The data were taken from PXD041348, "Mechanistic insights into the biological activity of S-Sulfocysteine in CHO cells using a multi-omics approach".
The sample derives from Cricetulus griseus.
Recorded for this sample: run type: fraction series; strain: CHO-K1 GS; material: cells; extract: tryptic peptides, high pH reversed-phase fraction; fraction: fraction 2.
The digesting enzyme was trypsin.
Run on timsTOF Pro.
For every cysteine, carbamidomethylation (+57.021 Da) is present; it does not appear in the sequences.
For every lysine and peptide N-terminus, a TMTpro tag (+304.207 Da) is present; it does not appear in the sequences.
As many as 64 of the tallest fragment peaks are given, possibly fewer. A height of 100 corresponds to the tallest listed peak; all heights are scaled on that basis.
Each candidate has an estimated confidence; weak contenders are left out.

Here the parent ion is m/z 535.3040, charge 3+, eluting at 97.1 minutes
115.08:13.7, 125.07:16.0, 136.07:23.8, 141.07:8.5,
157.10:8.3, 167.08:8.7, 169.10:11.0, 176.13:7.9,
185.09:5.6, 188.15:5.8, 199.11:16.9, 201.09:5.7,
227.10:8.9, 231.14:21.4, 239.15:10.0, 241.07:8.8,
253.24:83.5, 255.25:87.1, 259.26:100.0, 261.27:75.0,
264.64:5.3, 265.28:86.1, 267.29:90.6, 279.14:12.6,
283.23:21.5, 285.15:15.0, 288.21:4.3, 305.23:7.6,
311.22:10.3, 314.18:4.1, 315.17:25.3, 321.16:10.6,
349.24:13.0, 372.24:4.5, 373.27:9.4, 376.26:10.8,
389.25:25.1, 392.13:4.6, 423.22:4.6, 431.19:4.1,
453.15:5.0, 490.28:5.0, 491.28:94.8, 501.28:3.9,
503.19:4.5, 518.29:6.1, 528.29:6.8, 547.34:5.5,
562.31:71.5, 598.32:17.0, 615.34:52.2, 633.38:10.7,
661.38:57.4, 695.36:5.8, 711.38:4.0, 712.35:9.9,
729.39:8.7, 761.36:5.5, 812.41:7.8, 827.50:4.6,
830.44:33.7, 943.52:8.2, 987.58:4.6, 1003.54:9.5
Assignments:
491.28 b2
562.31 b3
661.38 b4
615.34 y5
830.44 y7
389.25 y3
598.32 y5-NH3
376.26 b1
712.35 y6-NH3
729.39 y6
943.52 y8
812.41 y7-H2O
518.29 y4
288.21 y2
711.38 y6-H2O
Suggested sequence: ADAVLTNPETLR
Probability: 99%
Elemental formula: C63[13C]7H119N17[15N]2O23
Theoretical neutral mass: 1602.8902 Da
Precursor error: -0.0 ppm
Bond coverage: 10 of 11
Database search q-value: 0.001
Neutral mass: 1602.890 Da
Cleavage: one end was not made by the enzyme